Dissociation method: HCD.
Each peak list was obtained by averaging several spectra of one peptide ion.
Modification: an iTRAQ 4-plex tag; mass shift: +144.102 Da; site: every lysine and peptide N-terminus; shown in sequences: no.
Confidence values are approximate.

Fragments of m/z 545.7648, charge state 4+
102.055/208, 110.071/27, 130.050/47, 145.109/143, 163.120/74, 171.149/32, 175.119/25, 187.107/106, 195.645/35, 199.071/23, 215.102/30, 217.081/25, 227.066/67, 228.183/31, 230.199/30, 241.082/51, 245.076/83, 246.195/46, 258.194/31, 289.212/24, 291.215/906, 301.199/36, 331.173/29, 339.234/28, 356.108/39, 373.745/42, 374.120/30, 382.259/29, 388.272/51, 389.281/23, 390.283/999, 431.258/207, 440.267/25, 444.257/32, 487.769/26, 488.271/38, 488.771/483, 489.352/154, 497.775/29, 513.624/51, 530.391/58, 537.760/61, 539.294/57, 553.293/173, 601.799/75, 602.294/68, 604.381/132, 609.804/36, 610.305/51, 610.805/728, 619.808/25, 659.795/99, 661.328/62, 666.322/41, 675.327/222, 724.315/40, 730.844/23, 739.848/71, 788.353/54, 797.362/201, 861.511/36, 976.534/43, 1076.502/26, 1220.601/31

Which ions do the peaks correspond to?
291.215 is y1 | 390.283 is y2 | 195.645 is y2++ | 489.352 is y3 | 604.381 is y4 | 258.194 is b1 | 530.391 is b2 | 339.234 is b3++ | 537.760 is b6++ | 659.795 is b8++ | 724.315 is b9++ | 373.745 is b4-H3PO4++ | 861.511 is b5-H3PO4 | 431.258 is b5-H3PO4++ | 976.534 is b6-H3PO4 | 488.771 is b6-H3PO4++ | 553.293 is b7-H3PO4++ | 1220.601 is b8-H3PO4 | 610.805 is b8-H3PO4++ | 675.327 is b9-H3PO4++ | 739.848 is b10-H3PO4++ | 797.362 is b11-H3PO4++ | 230.199 is a1 | 187.107 is int DV-CO | 215.102 is int DV | 217.081 is int DE-CO | 227.066 is int DE-H2O | 245.076 is int DE | 356.108 is int EDE-H2O | 374.120 is int EDE | 102.055 is imm E | 145.109 is intact tag

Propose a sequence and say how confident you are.
LKFS(ph)DDEDEEDVVK
Probability: 0.99

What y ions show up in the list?
y1, y2, y3 and y4.

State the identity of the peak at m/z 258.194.
mz=258.194; ion=b1; description=the first residue (L), charge 1+

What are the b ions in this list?
b1, b2, b3, b6, b8 and b9.